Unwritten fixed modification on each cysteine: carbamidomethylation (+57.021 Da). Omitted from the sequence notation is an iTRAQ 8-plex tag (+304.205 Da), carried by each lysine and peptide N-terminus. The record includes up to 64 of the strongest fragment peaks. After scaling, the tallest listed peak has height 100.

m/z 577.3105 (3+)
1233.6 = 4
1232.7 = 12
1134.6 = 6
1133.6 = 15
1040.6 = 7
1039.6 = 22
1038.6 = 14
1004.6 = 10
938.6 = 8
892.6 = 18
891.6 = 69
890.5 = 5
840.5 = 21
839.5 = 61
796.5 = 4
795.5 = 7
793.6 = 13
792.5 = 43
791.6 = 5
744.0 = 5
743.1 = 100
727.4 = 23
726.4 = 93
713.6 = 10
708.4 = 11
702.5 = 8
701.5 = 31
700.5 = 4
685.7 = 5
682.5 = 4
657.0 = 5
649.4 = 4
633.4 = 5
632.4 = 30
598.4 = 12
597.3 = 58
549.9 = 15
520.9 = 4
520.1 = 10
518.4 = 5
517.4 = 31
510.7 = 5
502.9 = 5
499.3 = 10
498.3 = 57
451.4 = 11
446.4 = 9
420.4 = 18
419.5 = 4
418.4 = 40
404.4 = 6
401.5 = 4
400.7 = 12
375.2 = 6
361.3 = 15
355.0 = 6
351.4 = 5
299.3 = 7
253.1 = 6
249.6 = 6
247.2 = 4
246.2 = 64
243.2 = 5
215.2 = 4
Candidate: LVDCVIEVHDAR
Certainty: 99%
Elemental formula: C67[13C]7H124N21[15N]O23S; Calculated mass: 1728.9136 Da; Mass error: -2.2 ppm; Share of listed intensity explained: 80%; From protein: Mitochondrial GTPase 1 (Mtg1, E9PTB3); Residues: 47-58
Assigned peaks: 743.1 is b10^2+; 726.4 is y6; 891.6 is b5; 246.2 is y2; 839.5 is y7; 597.3 is y5; 498.3 is y4; 792.5 is b4; 418.4 is b1; 517.4 is b2; 632.4 is b3; 727.4 is y6 13C; 840.5 is y7 13C; 892.6 is b5 13C; 420.4 is y7^2+; 361.3 is y3; 549.9 is y9^2+; 1133.6 is b7; 793.6 is b4 13C; 598.4 is y5 13C; 1232.7 is b8; 708.4 is y6-H2O; 499.3 is y4 13C; 1004.6 is b6; 446.4 is b5^2+; 938.6 is y8; 299.3 is y5^2+; 1134.6 is b7 13C; 685.7 is b9^2+; 633.4 is b3 13C; 518.4 is b2 13C; 657.0 is y11^2+; 502.9 is b6^2+; 1233.6 is b8 13C; 419.5 is b1 13C

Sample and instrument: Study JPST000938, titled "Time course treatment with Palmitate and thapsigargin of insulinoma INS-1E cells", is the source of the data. Sample: Rattus rattus. Sample conditions: material: INS-1E insulinoma cells; strain: INS-1E. The protease here was trypsin. MS/MS on LTQ Orbitrap Velos, fragmentation by CID. Low-resolution MS/MS; allow 0.5 m/z on fragment masses.